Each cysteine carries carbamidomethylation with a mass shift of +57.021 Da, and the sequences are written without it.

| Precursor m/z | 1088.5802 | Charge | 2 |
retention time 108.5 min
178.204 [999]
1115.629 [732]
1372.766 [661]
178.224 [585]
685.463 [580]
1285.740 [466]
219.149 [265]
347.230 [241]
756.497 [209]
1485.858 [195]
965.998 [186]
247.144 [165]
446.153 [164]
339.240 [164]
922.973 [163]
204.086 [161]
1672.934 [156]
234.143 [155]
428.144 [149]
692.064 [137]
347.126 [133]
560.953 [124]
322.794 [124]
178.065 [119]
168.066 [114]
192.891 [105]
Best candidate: VFSNGADLSGITEEAPLKLSK
Chance of being right: 0.90
Modified residues: none
Matched intensity: 53%
Backbone bonds with an ion: 9 of 20
Measured neutral mass: 2175.146 Da
Fragment ions:
ion	m/z
y2	234.143
y3	347.230
y6	685.463
y7	756.497
y10	1115.629
y12	1285.740
y13	1372.766
y14	1485.858
b2	247.144
a2	219.149
internal PLK	339.240

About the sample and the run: Origin (species): Macaca mulatta. Experimental condition: material: depleted plasma; health: cortical injury of primary motor cortex; time: 14 days after injury (before second infusion). Digestion: trypsin. MS2 spectra: HCD, acquired on Orbitrap Fusion Lumos.